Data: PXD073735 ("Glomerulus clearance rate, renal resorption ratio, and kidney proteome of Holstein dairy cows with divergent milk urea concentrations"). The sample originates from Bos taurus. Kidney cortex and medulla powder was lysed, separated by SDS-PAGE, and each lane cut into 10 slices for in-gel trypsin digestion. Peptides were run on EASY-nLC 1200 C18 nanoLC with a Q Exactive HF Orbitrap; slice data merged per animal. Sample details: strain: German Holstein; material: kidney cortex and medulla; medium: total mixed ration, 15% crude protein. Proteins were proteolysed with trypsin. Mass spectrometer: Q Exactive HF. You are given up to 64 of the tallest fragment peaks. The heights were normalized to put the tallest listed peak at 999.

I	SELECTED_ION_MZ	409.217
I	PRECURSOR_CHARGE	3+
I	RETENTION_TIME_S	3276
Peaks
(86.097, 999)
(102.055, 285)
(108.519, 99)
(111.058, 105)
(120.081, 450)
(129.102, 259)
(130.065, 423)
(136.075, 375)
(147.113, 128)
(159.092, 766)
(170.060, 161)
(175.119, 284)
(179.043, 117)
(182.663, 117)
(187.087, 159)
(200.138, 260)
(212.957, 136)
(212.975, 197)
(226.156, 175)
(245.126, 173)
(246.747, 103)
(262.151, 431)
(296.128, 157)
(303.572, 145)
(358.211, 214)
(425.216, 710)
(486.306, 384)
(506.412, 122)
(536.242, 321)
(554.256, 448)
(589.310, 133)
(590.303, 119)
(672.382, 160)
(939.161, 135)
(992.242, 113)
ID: KPFIWEYSR - 0.99
Modifications: none
Share of listed intensity explained: 66%
Backbone bonds with an ion: 6 of 8
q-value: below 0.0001
Organism: Bos taurus
Observed mass: 1224.629 Da
Order not shown by the fragments: K1-P2, F3-I4
Marked peaks: 86.097 immonium L/I, 159.092 immonium W, 425.216 y3, 120.081 immonium F, 554.256 y4, 262.151 y2, 486.306 b4, 136.075 immonium Y, 536.242 y4-18, 102.055 immonium E, 175.119 y1, 358.211 internal PFI, 226.156 b2, 245.126 y2-17, 672.382 b5